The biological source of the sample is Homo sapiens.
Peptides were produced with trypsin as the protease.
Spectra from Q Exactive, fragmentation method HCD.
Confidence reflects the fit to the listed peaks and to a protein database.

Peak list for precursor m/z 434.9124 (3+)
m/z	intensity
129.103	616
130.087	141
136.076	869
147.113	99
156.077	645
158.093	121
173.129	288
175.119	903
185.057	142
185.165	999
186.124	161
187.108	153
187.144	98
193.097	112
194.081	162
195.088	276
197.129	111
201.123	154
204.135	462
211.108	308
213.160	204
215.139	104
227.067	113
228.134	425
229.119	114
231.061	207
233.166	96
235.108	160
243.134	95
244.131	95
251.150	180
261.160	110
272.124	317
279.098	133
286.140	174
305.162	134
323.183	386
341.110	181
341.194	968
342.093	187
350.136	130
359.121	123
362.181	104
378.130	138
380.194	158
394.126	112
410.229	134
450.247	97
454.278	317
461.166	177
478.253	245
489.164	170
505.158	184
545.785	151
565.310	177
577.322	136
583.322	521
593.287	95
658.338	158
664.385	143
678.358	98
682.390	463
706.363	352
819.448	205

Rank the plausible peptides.
1. VLGDVIEVHGKH (0.99)

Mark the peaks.
156.077 [y1+]; 185.165 [a2+]; 213.160 [b2+]; 272.124 [int(GDV)]; 286.140 [int(LGD)]; 323.183 [y3-H2O+]; 341.194 [y3+]; 410.229 [y7++]; 478.253 [y4+]; 545.785 [y10++]; 577.322 [y5+]; 706.363 [y6+]; 819.448 [y7+]

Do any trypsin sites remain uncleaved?
1, after K11.

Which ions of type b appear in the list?
b2.

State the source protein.
Alpha-crystallin B chain (CRYAB, P02511), residues 93 to 104.